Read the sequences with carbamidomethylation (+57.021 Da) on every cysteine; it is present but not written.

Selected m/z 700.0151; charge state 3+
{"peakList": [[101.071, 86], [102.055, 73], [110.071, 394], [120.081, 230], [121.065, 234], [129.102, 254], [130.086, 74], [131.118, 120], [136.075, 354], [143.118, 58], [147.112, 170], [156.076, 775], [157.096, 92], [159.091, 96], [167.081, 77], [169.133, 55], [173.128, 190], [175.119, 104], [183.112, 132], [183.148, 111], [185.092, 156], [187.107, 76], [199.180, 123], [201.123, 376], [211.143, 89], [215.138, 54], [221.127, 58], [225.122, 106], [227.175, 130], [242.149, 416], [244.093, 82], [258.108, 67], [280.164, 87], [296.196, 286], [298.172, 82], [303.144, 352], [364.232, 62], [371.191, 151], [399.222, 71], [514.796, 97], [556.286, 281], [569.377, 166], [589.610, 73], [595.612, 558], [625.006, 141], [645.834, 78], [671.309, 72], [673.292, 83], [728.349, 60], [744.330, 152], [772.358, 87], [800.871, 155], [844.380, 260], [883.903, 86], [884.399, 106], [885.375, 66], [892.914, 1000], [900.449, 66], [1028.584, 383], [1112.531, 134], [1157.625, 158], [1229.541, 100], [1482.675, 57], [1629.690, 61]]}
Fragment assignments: 156.08 (y1), 303.14 (y2), 556.29 (y5), 671.31 (y6), 772.36 (y7), 900.45 (y8), 1112.53 (y10), 744.33 (y13 2+), 800.87 (y14 2+), 844.38 (y15 2+), 892.91 (y16 2+), 595.61 (y16 3+), 201.12 (b2), 883.90 (y16-H2O 2+), 884.40 (y16-NH3 2+), 183.11 (b2-H2O), 296.20 (b3-H2O), 173.13 (a2), 157.10 (PS-CO internal), 167.08 (PS-H2O internal), 183.15 (IP-CO internal), 185.09 (PS internal), 211.14 (IP internal), 215.14 (LT internal), 280.16 (SIP-H2O internal), 298.17 (SIP internal), 399.22 (PSLT internal), 673.29 (PSLTCN internal), 110.07 (imm. H), 120.08 (imm. F)
Interpretation: LSIPSLTCNPDKTDGPVFH
Conf.: almost certain, 99%
Theoretical neutral mass: 2097.0201 Da | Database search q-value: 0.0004 | From protein: Angiomotin (AMOT, Q4VCS5) | Neutral mass: 2097.023 Da | Cleavage: one end was not made by the enzyme | Order not fixed by the main ion series: L1-S2, T7-N9, P10-D11, G15-V17

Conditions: Species sampled: Homo sapiens. The sample: material: cells; treatment: bait: FLAG-S-USP46; extract: tandem affinity purification (anti-FLAG then S-protein). Proteolysis: trypsin. Mass spectrometer Q Exactive, fragmentation HCD.